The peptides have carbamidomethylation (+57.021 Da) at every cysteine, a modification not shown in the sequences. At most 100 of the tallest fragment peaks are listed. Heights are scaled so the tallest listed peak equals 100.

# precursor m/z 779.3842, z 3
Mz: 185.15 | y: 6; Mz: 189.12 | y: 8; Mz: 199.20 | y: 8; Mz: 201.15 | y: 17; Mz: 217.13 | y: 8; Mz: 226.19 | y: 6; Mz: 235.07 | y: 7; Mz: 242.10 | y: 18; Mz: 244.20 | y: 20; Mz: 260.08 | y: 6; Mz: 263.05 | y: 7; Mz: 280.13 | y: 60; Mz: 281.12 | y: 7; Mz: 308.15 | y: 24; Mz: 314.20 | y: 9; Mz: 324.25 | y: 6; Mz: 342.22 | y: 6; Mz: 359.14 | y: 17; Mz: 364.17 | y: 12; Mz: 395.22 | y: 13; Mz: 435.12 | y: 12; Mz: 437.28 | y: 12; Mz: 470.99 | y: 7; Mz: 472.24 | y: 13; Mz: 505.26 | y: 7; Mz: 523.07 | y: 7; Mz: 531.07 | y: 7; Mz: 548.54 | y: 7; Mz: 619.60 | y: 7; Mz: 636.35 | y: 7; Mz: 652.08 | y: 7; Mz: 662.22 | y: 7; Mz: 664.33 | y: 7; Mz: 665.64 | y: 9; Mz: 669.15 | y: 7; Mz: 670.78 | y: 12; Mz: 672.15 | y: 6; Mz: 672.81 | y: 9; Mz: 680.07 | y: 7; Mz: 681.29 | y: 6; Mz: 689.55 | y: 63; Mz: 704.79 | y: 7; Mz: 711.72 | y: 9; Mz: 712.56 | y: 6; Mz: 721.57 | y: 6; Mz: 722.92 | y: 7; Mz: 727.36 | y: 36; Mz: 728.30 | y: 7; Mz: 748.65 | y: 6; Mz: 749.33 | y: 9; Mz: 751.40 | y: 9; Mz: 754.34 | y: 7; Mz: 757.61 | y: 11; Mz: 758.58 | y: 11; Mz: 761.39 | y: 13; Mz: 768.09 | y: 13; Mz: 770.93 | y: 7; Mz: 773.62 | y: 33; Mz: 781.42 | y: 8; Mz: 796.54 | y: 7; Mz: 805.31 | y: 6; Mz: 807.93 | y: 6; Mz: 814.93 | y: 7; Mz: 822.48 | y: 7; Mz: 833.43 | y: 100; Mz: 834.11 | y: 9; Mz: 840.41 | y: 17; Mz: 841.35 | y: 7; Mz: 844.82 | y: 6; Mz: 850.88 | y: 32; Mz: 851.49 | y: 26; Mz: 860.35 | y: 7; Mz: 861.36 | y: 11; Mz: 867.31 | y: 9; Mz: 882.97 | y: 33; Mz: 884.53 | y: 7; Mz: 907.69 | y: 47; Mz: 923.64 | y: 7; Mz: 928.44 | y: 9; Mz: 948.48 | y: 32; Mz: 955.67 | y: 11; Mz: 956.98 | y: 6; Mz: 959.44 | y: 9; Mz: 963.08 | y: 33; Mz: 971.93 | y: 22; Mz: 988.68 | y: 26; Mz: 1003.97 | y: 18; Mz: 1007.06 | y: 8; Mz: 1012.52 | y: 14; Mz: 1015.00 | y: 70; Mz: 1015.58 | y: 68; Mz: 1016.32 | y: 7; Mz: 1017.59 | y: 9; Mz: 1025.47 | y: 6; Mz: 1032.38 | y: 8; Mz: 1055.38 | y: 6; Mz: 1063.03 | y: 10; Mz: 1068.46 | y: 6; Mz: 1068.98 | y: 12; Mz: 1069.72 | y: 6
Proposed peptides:
1. CFSQLGEHPPDLDLPENLVR | high
Chemical formula: C102H158N28O33S; Theoretical neutral mass: 2335.1267 Da; Error: +1.7 ppm; Matched intensity: 34%; Cleavages seen: 9 of 19; From protein: Phosphoribosylformylglycinamidine synthase (Pfas, Q5SUR0); Protein positions: 870-889; Taxon: Mus musculus; Measured neutral mass: 2335.131 Da; Termini: one end was not made by the enzyme; Order taken from the database: C1-F2, G6-H8, P9-D11, P15-R20
Annotated peaks:
mz,ion
280.13,a2
308.15,b2
364.17,y6²⁺
395.22,b3
523.07,b4
636.35,b5
689.55,y12²⁺
727.36,y6
728.30,y6 iso1
773.62,p-H2O³⁺
840.41,y7
841.35,y7 iso1
850.88,y15²⁺
907.69,y16²⁺
955.67,y8
959.44,b8
971.93,y17²⁺
1015.00,y18²⁺
1068.46,y9

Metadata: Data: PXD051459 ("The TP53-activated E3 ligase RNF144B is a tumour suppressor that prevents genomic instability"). Taxon: Mus musculus. Sample details: material: oncogene-expressing (E1A, HRas G12V) mouse embryonic fibroblasts; genotype: Rnf144b knockdown (shRNA); medium: DMEM with 10% FBS. Proteins were subjected to digestion with trypsin. Fragmentation was carried out by HCD, with Orbitrap Eclipse as the instrument. Expect fragment mass errors of up to 0.5 m/z.